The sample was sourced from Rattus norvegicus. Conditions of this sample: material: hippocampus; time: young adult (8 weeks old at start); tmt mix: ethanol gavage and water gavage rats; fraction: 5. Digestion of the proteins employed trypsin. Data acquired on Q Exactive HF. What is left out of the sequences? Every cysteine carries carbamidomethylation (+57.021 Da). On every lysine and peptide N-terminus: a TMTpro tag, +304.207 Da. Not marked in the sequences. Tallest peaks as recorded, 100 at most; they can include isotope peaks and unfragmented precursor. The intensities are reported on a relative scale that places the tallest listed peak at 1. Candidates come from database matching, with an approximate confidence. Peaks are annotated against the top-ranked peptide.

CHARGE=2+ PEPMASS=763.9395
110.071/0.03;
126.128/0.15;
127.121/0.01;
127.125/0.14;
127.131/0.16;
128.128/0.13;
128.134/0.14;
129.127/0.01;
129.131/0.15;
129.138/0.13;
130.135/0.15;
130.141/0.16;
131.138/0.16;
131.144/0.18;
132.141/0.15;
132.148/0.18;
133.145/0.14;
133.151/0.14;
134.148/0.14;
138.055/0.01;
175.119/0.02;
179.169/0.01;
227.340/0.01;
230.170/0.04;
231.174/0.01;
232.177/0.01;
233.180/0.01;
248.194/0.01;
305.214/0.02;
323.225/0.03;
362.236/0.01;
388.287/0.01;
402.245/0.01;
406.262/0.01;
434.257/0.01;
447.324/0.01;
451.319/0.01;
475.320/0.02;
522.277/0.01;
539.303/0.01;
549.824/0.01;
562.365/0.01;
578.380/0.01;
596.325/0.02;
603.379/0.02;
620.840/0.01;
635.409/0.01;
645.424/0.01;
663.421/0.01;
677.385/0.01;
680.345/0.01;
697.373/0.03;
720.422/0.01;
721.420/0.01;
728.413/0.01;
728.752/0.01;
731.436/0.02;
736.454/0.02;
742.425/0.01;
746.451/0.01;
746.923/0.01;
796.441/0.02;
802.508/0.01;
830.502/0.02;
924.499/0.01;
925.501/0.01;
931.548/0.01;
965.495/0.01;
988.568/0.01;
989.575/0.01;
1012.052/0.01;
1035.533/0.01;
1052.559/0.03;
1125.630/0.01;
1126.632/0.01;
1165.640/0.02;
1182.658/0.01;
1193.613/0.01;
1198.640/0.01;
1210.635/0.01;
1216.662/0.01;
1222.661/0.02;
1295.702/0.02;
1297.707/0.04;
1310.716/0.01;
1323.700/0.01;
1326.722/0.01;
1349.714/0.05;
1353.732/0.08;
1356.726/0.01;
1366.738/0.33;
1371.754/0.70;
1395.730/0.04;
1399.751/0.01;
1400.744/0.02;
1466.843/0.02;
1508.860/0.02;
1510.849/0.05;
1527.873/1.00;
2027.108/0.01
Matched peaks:
175.119,y1 +R
402.245,y4 +GGL
539.303,y5 +H
596.325,y6 +G
697.373,y7 +T
796.441,y8 +V
924.499,y9 +Q
1052.559,y10 +Q
1165.640,y11 +L
362.236,b1 +G
475.320,b2 +L
603.379,b3 +Q
731.436,b4 +Q
830.502,b5 +V
931.548,b6 +T
988.568,b7 +G
1125.630,b8 +H
1182.658,b9 +G
522.277,y5-NH3
680.345,y7-NH3
1035.533,y10-NH3
447.324,a2
802.508,a5
110.071,imm(H)
305.214,tag ion
126.128,reporter
127.121,reporter
127.125,reporter
127.131,reporter
128.128,reporter
128.134,reporter
129.127,reporter
129.131,reporter
129.138,reporter
130.135,reporter
130.141,reporter
131.138,reporter
131.144,reporter
132.141,reporter
132.148,reporter
133.145,reporter
133.151,reporter
134.148,reporter
989.575,b7 isotope
1126.632,b8 isotope
Sequence: GLQQVTGHGGLR (confidence 0.90)
Modifications: only the fixed ones
Chemical formula: C59[13C]7H112N20[15N]2O19
Theoretical neutral mass: 1525.8650 Da
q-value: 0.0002
Measured neutral mass: 1525.864 Da